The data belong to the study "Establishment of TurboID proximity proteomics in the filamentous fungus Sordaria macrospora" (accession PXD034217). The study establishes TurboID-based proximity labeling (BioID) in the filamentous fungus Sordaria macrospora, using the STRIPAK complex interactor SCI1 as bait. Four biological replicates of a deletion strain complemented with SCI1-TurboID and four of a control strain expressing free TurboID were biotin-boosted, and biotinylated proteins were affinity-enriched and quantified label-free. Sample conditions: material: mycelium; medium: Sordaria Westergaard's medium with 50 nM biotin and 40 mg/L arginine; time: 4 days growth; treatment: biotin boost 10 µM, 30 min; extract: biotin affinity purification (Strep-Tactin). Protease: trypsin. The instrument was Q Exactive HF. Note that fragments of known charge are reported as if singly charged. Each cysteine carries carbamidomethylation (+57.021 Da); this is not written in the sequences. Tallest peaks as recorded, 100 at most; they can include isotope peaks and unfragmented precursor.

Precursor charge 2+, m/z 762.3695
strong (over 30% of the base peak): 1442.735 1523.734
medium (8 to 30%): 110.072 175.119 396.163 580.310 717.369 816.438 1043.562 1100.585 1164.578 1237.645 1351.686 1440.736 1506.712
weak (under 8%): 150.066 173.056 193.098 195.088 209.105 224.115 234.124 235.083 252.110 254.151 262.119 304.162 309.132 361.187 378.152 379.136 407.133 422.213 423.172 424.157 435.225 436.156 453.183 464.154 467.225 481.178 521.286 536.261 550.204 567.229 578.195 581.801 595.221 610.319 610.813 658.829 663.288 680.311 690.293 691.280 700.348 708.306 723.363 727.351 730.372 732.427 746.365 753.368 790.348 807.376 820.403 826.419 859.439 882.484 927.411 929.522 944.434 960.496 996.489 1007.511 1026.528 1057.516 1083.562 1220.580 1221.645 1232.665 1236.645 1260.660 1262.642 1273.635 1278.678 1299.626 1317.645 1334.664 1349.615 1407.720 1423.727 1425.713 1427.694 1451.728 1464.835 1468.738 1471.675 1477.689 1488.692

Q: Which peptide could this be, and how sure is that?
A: GDNHGNIVHLYER
Certainty: firm, 99%
Runners-up: none close

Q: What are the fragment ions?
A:
| m/z | ion |
|---|---|
| 110.072 | immonium H |
| 173.056 | b2 |
| 175.119 | y1 |
| 304.162 | y2 |
| 309.132 | internal-NHG |
| 396.163 | a4 |
| 407.133 | b4-NH3 |
| 422.213 | internal-HGNI |
| 423.172 | internal-NHGN |
| 424.157 | b4 |
| 453.183 | a5 |
| 464.154 | b5-NH3 |
| 467.225 | y3 |
| 481.178 | b5 |
| 567.229 | a6 |
| 578.195 | b6-NH3 |
| 580.310 | y4 |
| 595.221 | b6 |
| 610.319 | y10-H2O 2+ |
| 610.813 | y10-NH3 2+ |
| 680.311 | a7 |
| 690.293 | b7-H2O |
| 691.280 | b7-NH3 |
| 700.348 | y5-NH3 |
| 708.306 | b7 |
| 717.369 | y5 |
| 753.368 | precursor-H2O 2+ |
| 790.348 | b8-NH3 |
| 807.376 | b8 |
| 816.438 | y6 |
| 927.411 | b9-NH3 |
| 929.522 | y7 |
| 944.434 | b9 |
| 1026.528 | y8-NH3 |
| 1043.562 | y8 |
| 1057.516 | b10 |
| 1083.562 | y9-NH3 |
| 1100.585 | y9 |
| 1220.580 | b11 |
| 1237.645 | y10 |
| 1334.664 | y11-NH3 |
| 1349.615 | b12 |
| 1351.686 | y11 |
| 1523.734 | precursor |

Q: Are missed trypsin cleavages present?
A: There are none.

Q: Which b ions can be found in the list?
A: b2, b4, b5, b6, b7, b8, b9, b10, b11 and b12.